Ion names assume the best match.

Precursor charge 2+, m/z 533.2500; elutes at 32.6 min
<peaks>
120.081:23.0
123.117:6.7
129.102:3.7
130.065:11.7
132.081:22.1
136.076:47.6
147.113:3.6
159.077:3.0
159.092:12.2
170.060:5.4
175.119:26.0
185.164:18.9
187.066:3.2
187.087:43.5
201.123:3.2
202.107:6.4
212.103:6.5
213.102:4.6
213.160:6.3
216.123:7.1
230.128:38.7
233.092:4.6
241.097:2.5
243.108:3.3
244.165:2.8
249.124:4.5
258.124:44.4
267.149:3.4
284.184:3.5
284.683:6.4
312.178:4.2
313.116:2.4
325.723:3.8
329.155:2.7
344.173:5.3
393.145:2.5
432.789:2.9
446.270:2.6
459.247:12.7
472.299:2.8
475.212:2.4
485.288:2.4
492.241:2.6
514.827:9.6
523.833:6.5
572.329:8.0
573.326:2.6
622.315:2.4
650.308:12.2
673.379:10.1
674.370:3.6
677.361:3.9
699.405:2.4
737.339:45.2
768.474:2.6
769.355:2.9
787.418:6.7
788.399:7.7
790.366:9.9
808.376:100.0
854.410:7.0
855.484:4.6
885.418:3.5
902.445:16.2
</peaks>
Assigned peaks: 159.077 [AS internal] | 159.092 [immonium W] | 175.119 [y1] | 230.128 [a2] | 258.124 [b2] | 344.173 [y2-NH3] | 475.212 [y3-NH3] | 492.241 [y3] | 650.308 [y5] | 737.339 [y6] | 790.366 [y7-H2O] | 808.376 [y7]
Peptide: AWASGTMWR
Estimated probability: 99%
Modified residues: none
Molecular formula: C48H68N14O12S
Error: -0.7 ppm
Backbone bonds with an ion: 5 of 8
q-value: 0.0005
Organism: Escherichia coli
Precursor neutral mass: 1064.485 Da
Residues the ladder does not order: A1-W2, G5-T6, M7-W8

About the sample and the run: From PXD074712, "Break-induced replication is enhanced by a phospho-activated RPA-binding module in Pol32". Species listed for the study: Escherichia coli and Saccharomyces cerevisiae. Experimental condition: material: recombinant Trx-Pol32 RBM (aa 248-264) fusion protein expressed in E. coli; treatment: in vitro kinase reaction with TAP-tagged Cdc7. The sample was digested using trypsin. The fragmentation method was HCD, and the measurements were made on Orbitrap Exploris 480.